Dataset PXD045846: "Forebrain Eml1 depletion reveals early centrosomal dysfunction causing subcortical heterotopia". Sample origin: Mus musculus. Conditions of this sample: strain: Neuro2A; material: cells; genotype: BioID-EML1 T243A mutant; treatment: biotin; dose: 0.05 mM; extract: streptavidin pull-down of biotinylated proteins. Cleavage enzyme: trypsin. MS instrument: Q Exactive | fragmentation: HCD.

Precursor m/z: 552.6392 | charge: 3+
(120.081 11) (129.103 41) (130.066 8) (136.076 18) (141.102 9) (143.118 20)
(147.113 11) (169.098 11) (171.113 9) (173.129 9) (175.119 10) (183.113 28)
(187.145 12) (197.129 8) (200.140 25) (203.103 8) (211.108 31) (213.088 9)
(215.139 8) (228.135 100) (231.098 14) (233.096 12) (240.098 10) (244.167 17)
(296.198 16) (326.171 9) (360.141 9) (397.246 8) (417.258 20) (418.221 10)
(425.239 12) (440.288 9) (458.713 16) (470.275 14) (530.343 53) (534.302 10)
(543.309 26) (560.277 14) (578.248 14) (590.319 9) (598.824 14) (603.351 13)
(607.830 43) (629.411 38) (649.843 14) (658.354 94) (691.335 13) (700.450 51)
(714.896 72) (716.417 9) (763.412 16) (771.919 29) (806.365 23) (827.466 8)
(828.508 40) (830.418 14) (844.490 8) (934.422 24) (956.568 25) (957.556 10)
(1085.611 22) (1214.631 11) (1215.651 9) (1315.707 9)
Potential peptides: {"LNITEEQQAVLNRK": "99%"}
Molecular formula: C70H122N22O24; Monoisotopic mass: 1654.9002 Da; Precursor mass error: -2.7 ppm; Bond coverage: 12 of 13; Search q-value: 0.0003; From protein: Echinoderm microtubule-associated protein-like 1 (Eml1, Q05BC3); Precursor neutral mass: 1654.896 Da
Peak annotations: 129.103 (y1-H2O), 143.118 (internal-AV-CO), 147.113 (y1), 171.113 (internal-AV), 187.145 (internal-IT-CO), 197.129 (internal-IT-H2O), 200.140 (a2), 203.103 (internal-TE-CO), 211.108 (b2-NH3), 213.088 (internal-TE-H2O), 215.139 (internal-IT), 228.135 (b2), 231.098 (internal-TE), 360.141 (internal-TEE), 417.258 (y3), 425.239 (b4-NH3), 470.275 (y8-NH3++), 530.343 (y4), 534.302 (y9-H2O++), 543.309 (y9++), 598.824 (y10-H2O++), 607.830 (y10++), 629.411 (y5), 649.843 (y11-NH3++), 658.354 (y11++), 700.450 (y6), 714.896 (y12++), 763.412 (y13-NH3++), 771.919 (y13++), 828.508 (y7), 956.568 (y8), 1085.611 (y9), 1315.707 (y11)